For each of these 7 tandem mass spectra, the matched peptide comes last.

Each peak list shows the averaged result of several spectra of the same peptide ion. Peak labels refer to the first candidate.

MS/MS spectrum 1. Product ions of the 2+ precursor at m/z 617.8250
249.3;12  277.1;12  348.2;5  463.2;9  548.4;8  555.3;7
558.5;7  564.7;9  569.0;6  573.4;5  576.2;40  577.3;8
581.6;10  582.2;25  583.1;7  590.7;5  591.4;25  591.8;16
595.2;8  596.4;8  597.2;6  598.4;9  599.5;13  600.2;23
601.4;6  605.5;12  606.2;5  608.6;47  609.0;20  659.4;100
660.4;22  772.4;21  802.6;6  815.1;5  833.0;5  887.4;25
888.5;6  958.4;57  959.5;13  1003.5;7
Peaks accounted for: [(659.4, "y6+"), (772.4, "y7+ +L"), (887.4, "y8+ +D"), (958.4, "y9+ +A"), (277.1, "b2+ +LY"), (348.2, "b3+ +A"), (463.2, "b4+ +D"), (576.2, "b5+ +L"), (608.6, "p-H2O++"), (577.3, "b5+ isotope"), (660.4, "y6+ isotope"), (888.5, "y8+ isotope"), (959.5, "y9+ isotope")]
Peptide: LYADLPNSVSR
Confidence: fairly high, 90%
Elemental formula: C54H87N15O18 | Cleavages seen: 4 of 10 | Residues the ladder does not order: L1-Y2, P6-R11

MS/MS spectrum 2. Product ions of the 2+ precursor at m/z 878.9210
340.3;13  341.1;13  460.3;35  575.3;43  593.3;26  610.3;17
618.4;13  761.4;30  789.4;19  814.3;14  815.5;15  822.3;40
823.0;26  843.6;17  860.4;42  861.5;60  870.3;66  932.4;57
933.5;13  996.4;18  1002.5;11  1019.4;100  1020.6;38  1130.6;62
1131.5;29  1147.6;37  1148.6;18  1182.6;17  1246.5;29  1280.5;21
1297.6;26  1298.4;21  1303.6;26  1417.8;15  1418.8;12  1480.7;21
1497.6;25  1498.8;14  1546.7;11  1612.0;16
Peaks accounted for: [(460.3, "y4+"), (575.3, "y5+ +D"), (761.4, "y7+ +GE"), (932.4, "y9+ +GN"), (1019.4, "y10+ +S"), (1147.6, "y11+ +Q"), (1246.5, "y12+ +V"), (1303.6, "y13+ +G"), (1417.8, "y14+ +N"), (1546.7, "y15+ +E"), (822.3, "y16++ +P"), (340.3, "b3+ +LPE"), (610.3, "b6+ +NGV"), (996.4, "b10+"), (1182.6, "b12+ +GE"), (1297.6, "b13+ +D"), (1497.6, "b15+ +AE"), (1002.5, "y10-NH3+"), (593.3, "b6-NH3+"), (1280.5, "b13-NH3+"), (1480.7, "b15-NH3+"), (870.3, "p-H2O++"), (933.5, "y9+ isotope"), (1020.6, "y10+ isotope"), (1148.6, "y11+ isotope"), (1298.4, "b13+ isotope"), (1418.8, "y14+ isotope")]
Peptide: LPENGVQSGNGEDAELK
Confidence: high, 99%
Elemental formula: C72H117N21O30 | Cleavages seen: 12 of 16 | Residues the ladder does not order: G9-N10, G11-E12, A14-E15, L16-K17

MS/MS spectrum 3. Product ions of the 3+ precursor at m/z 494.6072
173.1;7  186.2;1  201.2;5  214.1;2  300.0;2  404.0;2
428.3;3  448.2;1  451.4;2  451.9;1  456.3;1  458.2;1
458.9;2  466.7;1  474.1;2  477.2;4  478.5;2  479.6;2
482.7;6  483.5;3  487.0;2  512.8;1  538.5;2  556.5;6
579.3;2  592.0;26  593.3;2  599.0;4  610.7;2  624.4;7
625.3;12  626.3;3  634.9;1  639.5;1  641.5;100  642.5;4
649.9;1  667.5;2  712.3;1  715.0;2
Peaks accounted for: [(556.5, "y10++"), (592.0, "y11++ +A"), (641.5, "y12++ +V"), (201.2, "b2+ +SL"), (300.0, "b3+ +V"), (173.1, "a2+")]
Peptide: SLVASIQGLSVDHR
Confidence: fairly high, 90%
Elemental formula: C63H108N20O21 | Cleavages seen: 3 of 13 | Residues the ladder does not order: S1-L2, S5-R14

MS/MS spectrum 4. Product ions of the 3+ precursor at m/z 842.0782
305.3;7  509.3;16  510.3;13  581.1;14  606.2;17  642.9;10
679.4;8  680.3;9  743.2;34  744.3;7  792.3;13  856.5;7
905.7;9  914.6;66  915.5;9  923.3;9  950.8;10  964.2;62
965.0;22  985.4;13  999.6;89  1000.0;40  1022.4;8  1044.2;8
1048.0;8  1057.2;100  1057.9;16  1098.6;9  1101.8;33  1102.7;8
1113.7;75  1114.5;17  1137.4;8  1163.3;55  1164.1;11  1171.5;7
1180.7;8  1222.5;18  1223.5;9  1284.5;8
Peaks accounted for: [(305.3, "y3+ +ASK"), (606.2, "y6+ +GED"), (743.2, "y7+ +H"), (856.5, "y8+ +I"), (985.4, "y9+ +E"), (1098.6, "y10+ +L"), (1284.5, "y11+ +W"), (642.9, "y11++"), (792.3, "y14++ +VAE"), (914.6, "y16++ +ED"), (964.2, "y17++ +V"), (999.6, "y18++ +A"), (1057.2, "y19++ +D"), (1113.7, "y20++ +L"), (1163.3, "y21++ +V"), (1048.0, "y19-H2O++"), (509.3, "b5-H2O+"), (581.1, "b6-NH3+"), (679.4, "b7-H2O+"), (680.3, "b7-NH3+"), (923.3, "b9-H2O+"), (1022.4, "b10-H2O+"), (1222.5, "b12-H2O+"), (1044.2, "b19-H2O++"), (1180.7, "b22-H2O++"), (744.3, "y7+ isotope"), (1223.5, "b12-H2O+ isotope")]
Peptide: QAVLDAVEDVAEWLEIHGEDASK
Confidence: high, 99%
Elemental formula: C110H170N28O40 | Cleavages seen: 14 of 22 | Residues the ladder does not order: Q1-A2, E8-D9, V10-E12, G18-D20, A21-K23

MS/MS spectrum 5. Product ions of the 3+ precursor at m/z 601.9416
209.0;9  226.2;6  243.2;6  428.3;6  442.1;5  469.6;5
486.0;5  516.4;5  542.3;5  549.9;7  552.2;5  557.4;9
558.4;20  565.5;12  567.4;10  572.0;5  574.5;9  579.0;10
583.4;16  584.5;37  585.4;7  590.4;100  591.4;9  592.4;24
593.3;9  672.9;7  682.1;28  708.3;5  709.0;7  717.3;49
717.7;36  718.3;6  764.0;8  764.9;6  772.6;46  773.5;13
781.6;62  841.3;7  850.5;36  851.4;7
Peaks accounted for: [(557.4, "y5+"), (574.5, "y11++"), (717.3, "y14++ +ASQ"), (781.6, "y15++ +Q"), (243.2, "b2+ +NQ"), (565.5, "y11-H2O++"), (708.3, "y14-H2O++"), (772.6, "y15-H2O++"), (226.2, "b2-NH3+"), (428.3, "b8-H2O++"), (682.1, "y13++ or b13++")]
Peptide: NQQASQSESSSIDHTGK
Confidence: fairly high, 90%
Elemental formula: C70H114N24O32 | Cleavages seen: 4 of 16 | Residues the ladder does not order: N1-Q2, A4-Q6, S7-I12, D13-K17

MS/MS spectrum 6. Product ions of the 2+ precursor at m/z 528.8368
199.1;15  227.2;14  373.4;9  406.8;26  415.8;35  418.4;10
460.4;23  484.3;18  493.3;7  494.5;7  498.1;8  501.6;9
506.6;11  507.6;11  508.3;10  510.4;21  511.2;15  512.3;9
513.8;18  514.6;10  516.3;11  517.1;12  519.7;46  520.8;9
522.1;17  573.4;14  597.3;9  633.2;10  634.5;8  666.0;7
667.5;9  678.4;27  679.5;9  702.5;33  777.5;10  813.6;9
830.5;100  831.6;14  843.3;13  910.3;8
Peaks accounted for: [(373.4, "y3+ +ILK"), (460.4, "y4+ +S"), (573.4, "y5+ +I"), (702.5, "y6+ +E"), (830.5, "y7+ +Q"), (415.8, "y7++"), (227.2, "b2+ +LL"), (484.3, "b4+ +QE"), (597.3, "b5+ +I"), (519.7, "p-H2O++"), (831.6, "y7+ isotope")]
Peptide: LLQEISILK
Confidence: high, 99%
Elemental formula: C49H89N11O14 | Cleavages seen: 5 of 8 | Residues the ladder does not order: I7-K9

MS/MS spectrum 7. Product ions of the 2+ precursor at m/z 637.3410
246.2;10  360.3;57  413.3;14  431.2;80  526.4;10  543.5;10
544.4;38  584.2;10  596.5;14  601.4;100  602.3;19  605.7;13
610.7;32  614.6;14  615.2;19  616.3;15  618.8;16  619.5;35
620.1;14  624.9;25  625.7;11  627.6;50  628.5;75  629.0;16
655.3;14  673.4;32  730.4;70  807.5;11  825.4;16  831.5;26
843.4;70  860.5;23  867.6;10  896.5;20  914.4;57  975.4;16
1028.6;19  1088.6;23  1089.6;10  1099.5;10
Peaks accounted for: [(246.2, "y2+ +AR"), (360.3, "y3+ +N"), (544.4, "y5+ +LA"), (601.4, "y6+ +G"), (730.4, "y7+ +E"), (543.5, "y10++ +ELL"), (673.4, "b6+"), (914.4, "b9+ +GLA"), (1028.6, "b10+ +N"), (1099.5, "b11+ +A"), (655.3, "b6-H2O+"), (896.5, "b9-H2O+"), (413.3, "y4-H2O+ or b4-H2O+"), (431.2, "b4+ or y4+"), (526.4, "b5-H2O+ or y5-H2O+"), (825.4, "b8-H2O+ or y8-H2O+"), (843.4, "y8+ or b8+"), (628.5, "p-H2O++"), (602.3, "y6+ isotope")]
Peptide: STELLEGLANAR
Confidence: high, 99%
Elemental formula: C53H92N16O20 | Cleavages seen: 7 of 11 | Residues the ladder does not order: S1-T2, E3-L5, L8-A9

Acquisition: Material from Schizosaccharomyces pombe was analysed. Fragmentation type: CID. Fragment masses are of low resolution, good to about 0.5 m/z.